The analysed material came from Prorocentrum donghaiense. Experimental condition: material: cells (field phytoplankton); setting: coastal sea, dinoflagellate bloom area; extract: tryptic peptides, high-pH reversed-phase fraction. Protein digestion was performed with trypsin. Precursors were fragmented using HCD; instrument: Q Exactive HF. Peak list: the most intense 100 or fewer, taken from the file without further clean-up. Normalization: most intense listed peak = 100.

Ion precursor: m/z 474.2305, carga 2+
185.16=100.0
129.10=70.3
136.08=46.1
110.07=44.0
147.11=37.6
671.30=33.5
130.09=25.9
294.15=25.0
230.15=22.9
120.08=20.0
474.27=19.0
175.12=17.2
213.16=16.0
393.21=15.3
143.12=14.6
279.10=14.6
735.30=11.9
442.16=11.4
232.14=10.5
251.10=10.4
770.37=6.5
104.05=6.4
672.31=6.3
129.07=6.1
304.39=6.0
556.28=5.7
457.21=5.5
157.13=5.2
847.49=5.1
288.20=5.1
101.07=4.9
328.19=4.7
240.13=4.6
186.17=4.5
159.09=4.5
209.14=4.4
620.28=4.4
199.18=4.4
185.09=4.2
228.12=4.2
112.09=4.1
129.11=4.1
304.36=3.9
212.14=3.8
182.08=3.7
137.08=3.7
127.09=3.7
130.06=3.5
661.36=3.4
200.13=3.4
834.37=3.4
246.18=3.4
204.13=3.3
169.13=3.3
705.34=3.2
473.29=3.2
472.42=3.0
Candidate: LVDYYM(+15.99)K, probability 99%
Modifications: oxidation on M6
Theoretical neutral mass: 946.4470 Da
Share of listed intensity explained: 68%
Order taken from the database: none
Peak identities:
104.05,imm. M
129.10,y1-H2O
130.09,y1-NH3
136.08,imm. Y
137.08,imm. Y 13C
147.11,y1
185.16,a2
186.17,a2 13C
213.16,b2
230.15,y2-CH4SO
251.10,internal-DY-CO
279.10,internal-DY
294.15,y2
328.19,b3
393.21,y3-CH4SO
442.16,internal-DYY
457.21,y3
556.28,y4-CH4SO
620.28,y4
671.30,y5-CH4SO
672.31,y5-CH4SO 13C
735.30,y5
770.37,y6-CH4SO
834.37,y6